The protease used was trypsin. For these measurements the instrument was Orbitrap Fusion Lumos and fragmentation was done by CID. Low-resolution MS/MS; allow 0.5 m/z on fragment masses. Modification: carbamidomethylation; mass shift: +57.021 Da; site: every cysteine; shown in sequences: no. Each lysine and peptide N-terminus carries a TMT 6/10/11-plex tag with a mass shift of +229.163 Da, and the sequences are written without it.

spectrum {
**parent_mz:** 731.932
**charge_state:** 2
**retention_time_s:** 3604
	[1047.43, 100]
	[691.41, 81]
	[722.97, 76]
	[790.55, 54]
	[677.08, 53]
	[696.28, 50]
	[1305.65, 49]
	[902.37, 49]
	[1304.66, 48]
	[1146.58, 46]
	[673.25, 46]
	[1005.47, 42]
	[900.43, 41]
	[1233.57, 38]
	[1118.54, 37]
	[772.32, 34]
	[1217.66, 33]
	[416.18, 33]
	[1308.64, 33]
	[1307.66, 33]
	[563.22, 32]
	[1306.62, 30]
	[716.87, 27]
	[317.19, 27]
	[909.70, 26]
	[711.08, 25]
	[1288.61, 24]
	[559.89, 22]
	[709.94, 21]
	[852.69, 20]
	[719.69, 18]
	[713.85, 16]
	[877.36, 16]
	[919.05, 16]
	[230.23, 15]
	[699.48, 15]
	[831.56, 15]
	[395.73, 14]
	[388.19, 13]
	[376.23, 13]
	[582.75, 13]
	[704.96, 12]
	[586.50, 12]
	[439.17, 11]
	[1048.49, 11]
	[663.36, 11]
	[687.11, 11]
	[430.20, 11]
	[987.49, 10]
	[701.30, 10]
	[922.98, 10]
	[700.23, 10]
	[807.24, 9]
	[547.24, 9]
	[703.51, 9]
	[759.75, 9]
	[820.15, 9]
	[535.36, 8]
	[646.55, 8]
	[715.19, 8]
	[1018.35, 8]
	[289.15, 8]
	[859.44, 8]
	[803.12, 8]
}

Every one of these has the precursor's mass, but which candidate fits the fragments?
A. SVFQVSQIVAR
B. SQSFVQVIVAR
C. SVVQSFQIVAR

A
b and y ions that find a matching peak: 16 for A, 7 for B and 11 for C.

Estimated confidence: 99%
Fragment assignments: a1+ at 289.15 | b1+ at 317.19 | a2+ at 388.19 | b2+ at 416.18 | a3+ at 535.36 | b3+ at 563.22 | a4+ at 663.36 | y6+ at 673.25 | b4+ at 691.41 | precursor-H2O++ at 722.97 | y7+ at 772.32 | b6-H2O+ at 859.44 | b6+ at 877.36 | y8+ at 900.43 | b7-H2O+ at 987.49 | b7+ at 1005.47 | y9+ at 1047.43 | y9+ 13C at 1048.49 | b8+ at 1118.54 | y10+ at 1146.58 | b9+ at 1217.66 | b10+ at 1288.61